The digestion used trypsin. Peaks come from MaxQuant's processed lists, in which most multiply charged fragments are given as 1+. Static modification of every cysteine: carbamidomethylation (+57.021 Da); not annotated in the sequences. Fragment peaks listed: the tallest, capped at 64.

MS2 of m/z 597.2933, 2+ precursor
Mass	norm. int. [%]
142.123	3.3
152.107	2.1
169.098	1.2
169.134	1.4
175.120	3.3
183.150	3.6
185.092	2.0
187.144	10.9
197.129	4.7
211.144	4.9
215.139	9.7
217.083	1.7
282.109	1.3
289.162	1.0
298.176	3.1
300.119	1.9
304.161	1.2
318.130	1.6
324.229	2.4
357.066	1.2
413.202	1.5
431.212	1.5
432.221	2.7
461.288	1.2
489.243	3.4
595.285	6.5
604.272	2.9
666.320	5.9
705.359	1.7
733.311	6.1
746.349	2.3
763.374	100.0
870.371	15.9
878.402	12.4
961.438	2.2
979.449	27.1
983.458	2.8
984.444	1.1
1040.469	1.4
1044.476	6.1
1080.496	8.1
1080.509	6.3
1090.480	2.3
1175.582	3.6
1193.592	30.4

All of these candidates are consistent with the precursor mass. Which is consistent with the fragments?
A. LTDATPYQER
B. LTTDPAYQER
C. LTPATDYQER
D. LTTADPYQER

B, that is, LTTDPAYQER. Count the b and y ions that match: 7 for A, 11 for B, 7 for C and 8 for D.

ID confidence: confident
Fragment matches:
175.120	y(1)
304.161	y(2)
432.221	y(3)
595.285	y(4)
666.320	y(5)
763.374	y(6)
878.402	y(7)
979.449	y(8)
1080.496	y(9)
215.139	b(2)
431.212	b(4)
746.349	y(6)-NH3
961.438	y(8)-H2O
197.129	b(2)-H2O
298.176	b(3)-H2O
413.202	b(4)-H2O
187.144	a(2)
169.098	PA internal
217.083	TD internal
300.119	TTD-H2O internal
318.130	TTD internal